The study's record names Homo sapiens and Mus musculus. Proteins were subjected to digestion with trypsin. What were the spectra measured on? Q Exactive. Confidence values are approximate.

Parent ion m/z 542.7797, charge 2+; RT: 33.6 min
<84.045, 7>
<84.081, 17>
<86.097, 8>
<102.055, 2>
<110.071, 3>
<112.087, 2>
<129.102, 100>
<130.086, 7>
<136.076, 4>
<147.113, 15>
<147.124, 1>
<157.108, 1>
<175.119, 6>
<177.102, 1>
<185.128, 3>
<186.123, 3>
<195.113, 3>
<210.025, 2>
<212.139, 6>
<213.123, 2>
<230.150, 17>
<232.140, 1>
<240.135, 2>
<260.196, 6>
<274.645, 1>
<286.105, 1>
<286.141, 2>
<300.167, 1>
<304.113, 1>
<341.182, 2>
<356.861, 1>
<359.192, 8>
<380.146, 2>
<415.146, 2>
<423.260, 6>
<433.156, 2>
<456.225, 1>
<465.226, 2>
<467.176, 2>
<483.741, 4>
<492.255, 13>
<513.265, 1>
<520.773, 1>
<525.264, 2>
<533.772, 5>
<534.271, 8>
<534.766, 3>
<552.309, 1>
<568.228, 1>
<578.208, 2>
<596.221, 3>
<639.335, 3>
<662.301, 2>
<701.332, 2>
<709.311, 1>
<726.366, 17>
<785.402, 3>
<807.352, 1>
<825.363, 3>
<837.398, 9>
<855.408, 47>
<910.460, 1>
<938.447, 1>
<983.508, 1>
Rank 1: TKESSEYLK
Probability correct: 99%
Chemical formula: C47H77N11O18
Calculated mass: 1083.5448 Da
Intensity explained: 84%
Bond coverage: 7 of 8
Residues the ladder does not order: S5-E6
Peak assignments:
y1	147.11
y2	260.20
y3	423.26
y5	639.34
y6	726.37
y7	855.41
y8	983.51
y8^2+	492.26
b2	230.15
b3	359.19
b6	662.30
b7	825.36
b8	938.45
y1-H2O	129.10
y1-NH3	130.09
y7-H2O	837.40
y8-NH3^2+	483.74
b2-H2O	212.14
b2-NH3	213.12
b3-H2O	341.18
b7-H2O	807.35
precursor-H2O^2+	533.77
precursor-NH3^2+	534.27
internal ESS-H2O	286.11
internal ESS	304.11
internal SEY	380.15
internal ESSE	433.16
internal SSEY	467.18
E-H2O immonium	84.05
K-NH3 immonium	84.08
L/I immonium	86.10
E immonium	102.06
Y immonium	136.08